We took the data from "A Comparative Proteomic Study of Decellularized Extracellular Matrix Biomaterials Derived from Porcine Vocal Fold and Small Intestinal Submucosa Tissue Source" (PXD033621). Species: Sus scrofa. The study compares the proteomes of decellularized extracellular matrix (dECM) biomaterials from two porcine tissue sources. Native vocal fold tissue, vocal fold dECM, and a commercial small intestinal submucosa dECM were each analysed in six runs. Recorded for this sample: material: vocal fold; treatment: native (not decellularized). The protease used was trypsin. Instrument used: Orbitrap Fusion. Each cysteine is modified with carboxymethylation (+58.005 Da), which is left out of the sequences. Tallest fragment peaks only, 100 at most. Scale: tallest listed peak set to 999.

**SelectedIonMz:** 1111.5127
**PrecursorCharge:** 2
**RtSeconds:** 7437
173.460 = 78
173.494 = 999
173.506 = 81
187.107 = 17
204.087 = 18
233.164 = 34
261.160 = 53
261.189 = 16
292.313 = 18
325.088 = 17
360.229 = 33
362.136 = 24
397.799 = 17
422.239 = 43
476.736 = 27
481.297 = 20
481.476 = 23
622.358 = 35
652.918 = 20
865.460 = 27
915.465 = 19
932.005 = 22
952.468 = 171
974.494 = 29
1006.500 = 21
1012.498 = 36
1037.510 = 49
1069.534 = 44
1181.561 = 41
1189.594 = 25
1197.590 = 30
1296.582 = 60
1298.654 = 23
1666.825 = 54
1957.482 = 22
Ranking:
1) FLVYCEIDGSGN(deam)GWTVFQK - probable, 85%
2) other - outside chance, 15%
PTMs: deamidation on N12
Calculated mass: 2221.0038 Da
Precursor mass error: +3.2 ppm
Intensity explained: 17%
Cleavages seen: 8 of 18
Protein match: Fibrinogen gamma chain (FGG, A0A8D1JIK3)
Residues: 205-223
What each peak is: 233.164 (a2), 261.160 (b2), 360.229 (b3), 422.239 (y3), 622.358 (y5), 865.460 (y7), 1037.510 (y9), 1181.561 (y11), 1296.582 (y12)